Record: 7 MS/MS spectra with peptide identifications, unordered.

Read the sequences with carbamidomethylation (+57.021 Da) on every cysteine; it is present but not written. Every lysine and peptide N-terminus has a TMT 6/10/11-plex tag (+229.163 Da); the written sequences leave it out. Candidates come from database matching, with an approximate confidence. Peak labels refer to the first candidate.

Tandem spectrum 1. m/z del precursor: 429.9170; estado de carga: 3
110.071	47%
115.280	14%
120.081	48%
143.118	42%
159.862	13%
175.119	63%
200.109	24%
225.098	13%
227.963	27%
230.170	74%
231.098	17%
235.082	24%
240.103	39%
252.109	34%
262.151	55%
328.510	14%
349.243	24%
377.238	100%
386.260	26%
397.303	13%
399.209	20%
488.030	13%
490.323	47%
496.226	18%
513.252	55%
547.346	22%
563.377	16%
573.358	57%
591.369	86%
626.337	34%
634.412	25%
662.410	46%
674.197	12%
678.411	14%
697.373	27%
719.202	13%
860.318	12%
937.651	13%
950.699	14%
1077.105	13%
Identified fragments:
mz,ion
175.12,y1 +R
262.15,y2 +S
399.21,y3 +H
200.11,y3++
513.25,y4 +N
626.34,y5 +L
697.37,y6 +A
377.24,b1 +F
490.32,b2 +L
591.37,b3 +T
662.41,b4 +A
496.23,y4-NH3
573.36,b3-H2O
349.24,a1
563.38,a3
634.41,a4
225.10,int(HS)
252.11,int(NH)
110.07,H immonium
120.08,F immonium
230.17,whole tag
Call: FLTALNHSR - 0.99

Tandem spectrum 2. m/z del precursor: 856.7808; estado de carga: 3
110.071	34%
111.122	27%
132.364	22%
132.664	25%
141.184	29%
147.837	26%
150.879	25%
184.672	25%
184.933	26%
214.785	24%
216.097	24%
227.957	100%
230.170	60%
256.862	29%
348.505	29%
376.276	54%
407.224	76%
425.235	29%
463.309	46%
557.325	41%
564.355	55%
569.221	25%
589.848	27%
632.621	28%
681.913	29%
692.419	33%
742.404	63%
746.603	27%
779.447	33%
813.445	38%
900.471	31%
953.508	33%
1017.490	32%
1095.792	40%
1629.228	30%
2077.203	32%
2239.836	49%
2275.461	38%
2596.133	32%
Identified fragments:
mz,ion
376.28,y1 +K
463.31,y2 +S
564.36,y3 +T
692.42,y5 +GA
779.45,y6 +S
953.51,y8 +SS
557.33,b3 +NVN
742.40,b5 +AN
813.45,b6 +A
900.47,b7 +S
216.10,int(SAG)
230.17,whole tag
Call: NVNANASATSAGNLTSSSGATSK - 0.90

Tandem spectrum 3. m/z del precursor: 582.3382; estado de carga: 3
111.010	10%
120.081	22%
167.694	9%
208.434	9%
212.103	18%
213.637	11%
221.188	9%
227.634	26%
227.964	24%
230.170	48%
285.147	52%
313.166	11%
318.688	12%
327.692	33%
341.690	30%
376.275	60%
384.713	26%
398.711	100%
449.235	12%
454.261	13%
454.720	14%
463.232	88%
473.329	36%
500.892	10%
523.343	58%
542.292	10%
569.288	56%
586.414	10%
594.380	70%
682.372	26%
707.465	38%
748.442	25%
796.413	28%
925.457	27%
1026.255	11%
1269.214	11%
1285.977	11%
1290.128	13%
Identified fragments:
mz,ion
376.28,y1 +K
523.34,y2 +F
594.38,y3 +A
707.47,y4 +L
454.26,b2 +SH
227.63,b2++
569.29,b3 +D
285.15,b3++
682.37,b4 +L
341.69,b4++
796.41,b5 +N
398.71,b5++
925.46,b6 +E
463.23,b6++
454.72,b6-NH3++
120.08,F immonium
230.17,whole tag
Call: SHDLNELLAFK - 0.99

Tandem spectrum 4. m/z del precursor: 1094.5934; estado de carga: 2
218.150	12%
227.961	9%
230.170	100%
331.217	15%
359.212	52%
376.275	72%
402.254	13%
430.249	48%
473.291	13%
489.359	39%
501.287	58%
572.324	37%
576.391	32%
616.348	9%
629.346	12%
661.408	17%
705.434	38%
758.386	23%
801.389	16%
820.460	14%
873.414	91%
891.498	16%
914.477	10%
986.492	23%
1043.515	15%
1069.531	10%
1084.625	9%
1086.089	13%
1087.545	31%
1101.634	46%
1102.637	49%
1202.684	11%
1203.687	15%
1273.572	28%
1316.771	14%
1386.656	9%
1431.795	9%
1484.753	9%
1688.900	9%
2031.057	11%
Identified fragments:
mz,ion
376.28,y1 +K
489.36,y2 +I
576.39,y3 +S
705.43,y4 +E
820.46,y5 +D
891.50,y6 +A
1101.63,y8 +PL
1202.68,y9 +T
359.21,b1 +E
430.25,b2 +A
501.29,b3 +A
572.32,b4 +A
629.35,b5 +G
758.39,b6 +E
873.41,b7 +D
986.49,b8 +I
1087.55,b9 +T
1069.53,b9-H2O
331.22,a1
402.25,a2
473.29,a3
230.17,whole tag
1102.64,y8 isotope
1203.69,y9 isotope
Call: EAAAGEDITPLADESIK - 0.99

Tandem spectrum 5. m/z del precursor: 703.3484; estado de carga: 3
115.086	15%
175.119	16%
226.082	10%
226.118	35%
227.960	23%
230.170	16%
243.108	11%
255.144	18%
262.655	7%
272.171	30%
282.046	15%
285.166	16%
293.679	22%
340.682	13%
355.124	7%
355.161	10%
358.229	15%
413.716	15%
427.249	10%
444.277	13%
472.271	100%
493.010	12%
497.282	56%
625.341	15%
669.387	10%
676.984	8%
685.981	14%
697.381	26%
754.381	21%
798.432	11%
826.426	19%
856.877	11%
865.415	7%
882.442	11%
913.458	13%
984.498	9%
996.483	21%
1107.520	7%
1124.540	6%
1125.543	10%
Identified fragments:
mz,ion
175.12,y1 +R
272.17,y2 +P
497.28,y4 +PQ
625.34,y5 +Q
754.38,y6 +E
882.44,y7 +Q
996.48,y8 +N
1124.54,y9 +Q
358.23,b1 +Q
472.27,b2 +N
697.38,b4 +PQ
826.43,b5 +E
913.46,b6 +S
984.50,b7 +A
255.14,y2-NH3
865.42,y7-NH3
1107.52,y9-NH3
444.28,a2
669.39,a4
798.43,a5
226.12,int(PQ)
243.11,int(QN)
355.16,int(PQE)
230.17,whole tag
Call: QNPQESAQNQEQPQPR - 0.99

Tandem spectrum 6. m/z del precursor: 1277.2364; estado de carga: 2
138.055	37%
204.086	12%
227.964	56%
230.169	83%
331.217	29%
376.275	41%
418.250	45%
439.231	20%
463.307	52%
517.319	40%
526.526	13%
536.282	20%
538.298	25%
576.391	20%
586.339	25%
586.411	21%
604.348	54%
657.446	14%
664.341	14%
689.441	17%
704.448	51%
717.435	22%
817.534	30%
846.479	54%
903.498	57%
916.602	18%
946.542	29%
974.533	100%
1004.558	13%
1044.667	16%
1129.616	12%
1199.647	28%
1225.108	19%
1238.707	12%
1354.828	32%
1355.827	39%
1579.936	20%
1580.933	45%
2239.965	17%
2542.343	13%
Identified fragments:
mz,ion
376.28,y1 +K
463.31,y2 +S
576.39,y3 +I
704.45,y4 +Q
817.53,y5 +I
916.60,y6 +V
1044.67,y7 +Q
1354.83,y11
1579.94,y14 +PGA
331.22,b1 +T
418.25,b2 +S
517.32,b3 +V
604.35,b4 +S
717.44,b5 +I
846.48,b6 +E
903.50,b7 +G
974.53,b8 +A
1199.65,b11 +PGA
586.34,b4-H2O
689.44,a5
946.54,a8
439.23,int(PGGVQ)
538.30,int(PGGVQV)
230.17,whole tag
1355.83,y11 isotope
Call: TSVSIEGAPGAPGGVQVIQISK - 0.99

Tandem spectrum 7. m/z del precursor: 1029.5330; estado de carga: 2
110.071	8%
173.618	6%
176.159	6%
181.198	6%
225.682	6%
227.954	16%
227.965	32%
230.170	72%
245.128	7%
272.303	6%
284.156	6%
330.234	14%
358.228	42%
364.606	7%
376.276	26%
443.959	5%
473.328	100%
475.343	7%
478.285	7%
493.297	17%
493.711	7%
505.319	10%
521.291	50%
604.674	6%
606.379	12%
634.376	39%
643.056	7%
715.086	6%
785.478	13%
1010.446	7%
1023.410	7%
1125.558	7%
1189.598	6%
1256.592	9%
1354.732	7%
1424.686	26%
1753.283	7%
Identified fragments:
mz,ion
376.28,y1 +K
505.32,y2 +E
1125.56,y8
1256.59,y9 +M
1424.69,y11 +PA
358.23,b1 +Q
521.29,b2 +Y
634.38,b3 +L
330.23,a1
493.30,a2
606.38,a3
230.17,whole tag
Call: QYLPAMACGFANEK - 0.99

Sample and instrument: Biological source: Drosophila melanogaster. The study asks how the Cul4-DDB1 substrate receptor BRWD3 controls H3K4 methylation in Drosophila. Anti-HA immunoprecipitates from embryos expressing BRWD3-HA and from Oregon-R control embryos (three biological replicates each) were TMT-labelled, pooled and analysed together to find BRWD3 interactors. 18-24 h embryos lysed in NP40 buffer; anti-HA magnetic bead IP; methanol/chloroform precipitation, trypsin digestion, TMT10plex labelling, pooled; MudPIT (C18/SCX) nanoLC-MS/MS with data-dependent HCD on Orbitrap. Sample conditions: material: embryos; time: 18-24 h after egg laying; extract: anti-HA immunoprecipitation; mixed conditions: BRWD3-HA IP and Oregon-R control IP, 3 replicates each. The protease here was trypsin. Which instrument and fragmentation? Orbitrap Fusion and HCD.